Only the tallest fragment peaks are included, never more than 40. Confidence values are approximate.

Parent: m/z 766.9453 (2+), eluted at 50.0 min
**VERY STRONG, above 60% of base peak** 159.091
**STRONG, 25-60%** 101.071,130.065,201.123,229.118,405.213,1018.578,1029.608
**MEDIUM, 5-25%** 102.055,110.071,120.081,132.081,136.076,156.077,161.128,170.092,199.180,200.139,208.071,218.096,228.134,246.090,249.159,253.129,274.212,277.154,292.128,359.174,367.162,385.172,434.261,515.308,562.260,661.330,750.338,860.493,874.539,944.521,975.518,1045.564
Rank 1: LYQVPPSLGPIIVH [60%]
Precursor neutral mass: 1531.876 Da
Interpreted peaks: y1 = 156.08 | y10 = 1029.61 | y10^2 = 515.31 | b2 = 277.15 | b3 = 405.21 | a2 = 249.16 | immonium Q = 101.07 | immonium H = 110.07 | immonium Y = 136.08

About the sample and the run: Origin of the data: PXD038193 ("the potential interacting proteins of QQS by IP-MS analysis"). Organism: Arabidopsis thaliana. Conditions of this sample: material: anthers; time: flower stage 12-15; genotype: wild type; extract: anti-FLAG immunoprecipitation. Proteolysis was carried out with trypsin. MS/MS on LTQ, fragmentation by HCD.